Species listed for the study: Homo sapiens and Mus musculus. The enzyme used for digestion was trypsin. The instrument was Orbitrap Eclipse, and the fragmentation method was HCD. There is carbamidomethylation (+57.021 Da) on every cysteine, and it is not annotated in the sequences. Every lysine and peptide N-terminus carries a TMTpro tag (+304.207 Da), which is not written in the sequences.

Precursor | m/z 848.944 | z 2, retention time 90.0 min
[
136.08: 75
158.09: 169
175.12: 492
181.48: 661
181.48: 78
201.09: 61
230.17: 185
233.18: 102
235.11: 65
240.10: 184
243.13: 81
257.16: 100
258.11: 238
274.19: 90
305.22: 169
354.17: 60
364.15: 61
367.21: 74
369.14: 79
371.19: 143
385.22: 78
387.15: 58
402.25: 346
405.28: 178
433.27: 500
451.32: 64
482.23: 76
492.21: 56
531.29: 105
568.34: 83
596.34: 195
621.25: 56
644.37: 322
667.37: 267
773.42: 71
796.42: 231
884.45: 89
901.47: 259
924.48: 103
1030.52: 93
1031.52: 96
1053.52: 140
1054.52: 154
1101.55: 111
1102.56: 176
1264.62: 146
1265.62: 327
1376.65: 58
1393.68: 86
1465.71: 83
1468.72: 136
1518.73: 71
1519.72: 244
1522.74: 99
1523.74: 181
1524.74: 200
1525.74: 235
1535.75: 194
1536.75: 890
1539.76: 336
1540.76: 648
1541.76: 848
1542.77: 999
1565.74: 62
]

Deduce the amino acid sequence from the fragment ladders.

Since the precursor at m/z 848.944 has charge 2+, its neutral mass is 1695.873 Da.

y series from the C-terminal end, starting value H2O + H+ (19.018):
y1 175.12: +156.10 = R
y2 274.19: +99.07 = V
y3 402.25: +128.06 = Q
y4 531.29: +129.04 = E
y5 644.37: +113.08 = L/I
y6 773.42: +129.05 = E
y7 901.47: +128.05 = Q
y8 1030.52: +129.05 = E
y9 1101.55: +71.03 = A
y10 1264.62: +163.07 = Y
What is left from the last y ion to MH+: 432.26 = Q with the terminal +304.21

The b-ion series, read from the N-terminus, with a start of 1.007 (one proton):
b1 433.27: +432.26 = Q with the terminal +304.21
b2 596.34: +163.07 = Y
b3 667.37: +71.03 = A
b4 796.42: +129.05 = E
b5 924.48: +128.06 = Q
b6 1053.52: +129.04 = E

The assignment is QYAEQELEQVR, and calculation gives its mass as 1695.875 Da. The steps do not tell L from I, so the letters chosen there are not shown by the ladders.

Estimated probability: 99%
Fragment ions: y(1) at 175.12; y(2) at 274.19; y(3) at 402.25; y(4) at 531.29; y(5) at 644.37; y(6) at 773.42; y(7) at 901.47; y(8) at 1030.52; y(9) at 1101.55; y(10) at 1264.62; b(1) at 433.27; b(2) at 596.34; b(3) at 667.37; b(4) at 796.42; b(5) at 924.48; b(6) at 1053.52; y(1)-NH3 at 158.09; y(2)-NH3 at 257.16; y(3)-NH3 at 385.22; y(7)-NH3 at 884.45; a(1) at 405.28; a(2) at 568.34; internal YAE at 364.15; internal EQE-H2O at 369.14; internal QEL at 371.19; internal EQE at 387.15; internal YAEQ at 492.21; Y immonium at 136.08; whole tag at 305.22; y(8) iso1 at 1031.52; b(6) iso1 at 1054.52